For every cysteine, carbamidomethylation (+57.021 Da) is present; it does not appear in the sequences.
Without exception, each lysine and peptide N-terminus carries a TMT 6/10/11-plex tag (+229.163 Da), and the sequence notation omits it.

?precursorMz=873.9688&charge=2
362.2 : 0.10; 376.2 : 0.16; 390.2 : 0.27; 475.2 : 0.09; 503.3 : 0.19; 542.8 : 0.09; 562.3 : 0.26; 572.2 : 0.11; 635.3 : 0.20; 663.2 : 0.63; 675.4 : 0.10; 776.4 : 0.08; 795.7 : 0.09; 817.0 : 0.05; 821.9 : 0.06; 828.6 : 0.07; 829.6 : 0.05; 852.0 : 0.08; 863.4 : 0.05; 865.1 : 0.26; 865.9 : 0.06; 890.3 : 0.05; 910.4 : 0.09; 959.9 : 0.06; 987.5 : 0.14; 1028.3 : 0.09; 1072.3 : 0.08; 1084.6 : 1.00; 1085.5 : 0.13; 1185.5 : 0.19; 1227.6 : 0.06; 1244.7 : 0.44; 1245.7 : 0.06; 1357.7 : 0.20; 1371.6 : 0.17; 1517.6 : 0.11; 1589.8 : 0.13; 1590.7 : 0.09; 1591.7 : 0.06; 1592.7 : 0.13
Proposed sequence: CICPPNTIGEK
Assignment confidence: 99%
PTMs: only the fixed ones | Molecular formula: C69[13C]8H129N17[15N]2O22S2 | Monoisotopic mass: 1745.9210 Da | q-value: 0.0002 | Source protein: Laminin subunit alpha-2 (LAMA2, P24043) | Neutral mass: 1745.923 Da
Identified fragments:
362.2,a1+
376.2,y1+
390.2,b1+
475.2,a2+
503.3,b2+
542.8,y8++
562.3,y3+
635.3,a3+
663.2,b3+
675.4,y4+
776.4,y5+
865.1,prec-H2O++
987.5,y7+
1072.3,b7+
1084.6,y8+
1085.5,y8+ M+1
1185.5,b8+
1227.6,y9-NH3+
1244.7,y9+
1245.7,y9+ M+1
1357.7,y10+
1371.6,b10+

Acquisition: Sample species: Homo sapiens. Protein digestion was performed with trypsin. The instrument was Orbitrap Fusion, and the fragmentation method was CID. Expect fragment mass errors of up to 0.5 m/z.